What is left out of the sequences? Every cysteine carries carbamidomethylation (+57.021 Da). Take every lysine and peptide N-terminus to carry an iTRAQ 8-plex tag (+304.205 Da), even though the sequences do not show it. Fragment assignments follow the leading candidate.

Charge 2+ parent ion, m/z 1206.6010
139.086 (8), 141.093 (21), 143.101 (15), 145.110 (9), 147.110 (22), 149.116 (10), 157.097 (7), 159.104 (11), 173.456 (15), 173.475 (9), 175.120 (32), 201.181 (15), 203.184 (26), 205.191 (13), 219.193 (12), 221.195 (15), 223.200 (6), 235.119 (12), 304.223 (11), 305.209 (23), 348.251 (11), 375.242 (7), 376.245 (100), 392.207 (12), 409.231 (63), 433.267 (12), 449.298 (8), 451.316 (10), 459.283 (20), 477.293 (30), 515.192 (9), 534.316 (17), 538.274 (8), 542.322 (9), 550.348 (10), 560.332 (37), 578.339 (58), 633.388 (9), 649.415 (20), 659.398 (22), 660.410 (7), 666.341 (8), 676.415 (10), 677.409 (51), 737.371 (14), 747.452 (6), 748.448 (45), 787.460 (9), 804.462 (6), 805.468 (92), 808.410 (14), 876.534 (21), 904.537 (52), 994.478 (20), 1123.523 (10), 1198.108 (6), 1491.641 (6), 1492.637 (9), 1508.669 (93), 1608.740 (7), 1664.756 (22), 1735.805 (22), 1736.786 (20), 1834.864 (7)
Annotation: 157.10 [internal-GV] | 175.12 [y1+] | 235.12 [internal-PH] | 348.25 [a1+] | 376.25 [b1+] | 392.21 [y3-NH3+] | 409.23 [y3+] | 449.30 [a2+] | 459.28 [b2-H2O+] | 477.29 [b2+] | 515.19 [internal-PCQE] | 538.27 [y4+] | 550.35 [a3+] | 560.33 [b3-H2O+] | 578.34 [b3+] | 649.42 [a4+] | 659.40 [b4-H2O+] | 666.34 [y5+] | 677.41 [b4+] | 737.37 [y6+] | 748.45 [b5+] | 787.46 [b6-H2O+] | 805.47 [b6+] | 808.41 [y7+] | 904.54 [b7+] | 994.48 [y8+] | 1123.52 [y9+] | 1198.11 [parent-NH3++] | 1491.64 [y12-NH3+] | 1492.64 [y12-NH3+ isotope] | 1508.67 [y12+] | 1664.76 [y14+] | 1735.81 [y15+] | 1834.86 [y16+]
Candidate peptides:
1. ATTVAGVPCQEWAAQEPHR - confident
PTMs: only the fixed ones | Chemical formula: C97[13C]7H162N31[15N]O32S | Monoisotopic mass: 2411.1959 Da | Explained intensity: 71% | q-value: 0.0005 | Residues the ladder does not order: P8-Q10, P17-H18

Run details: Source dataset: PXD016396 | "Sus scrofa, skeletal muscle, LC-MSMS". Species sampled: Sus scrofa domesticus. Sample conditions: run type: fraction series; strain: Duroc x Landrace x Large White crossbred; material: longissimus dorsi skeletal muscle; multiplexed diets: control (1.31% lysine), lysine deficiency (0.83% lysine), lysine rescue, pooled reference; fraction: 14. Protein cleavage by trypsin. MS instrument: Orbitrap Fusion | fragmentation: HCD.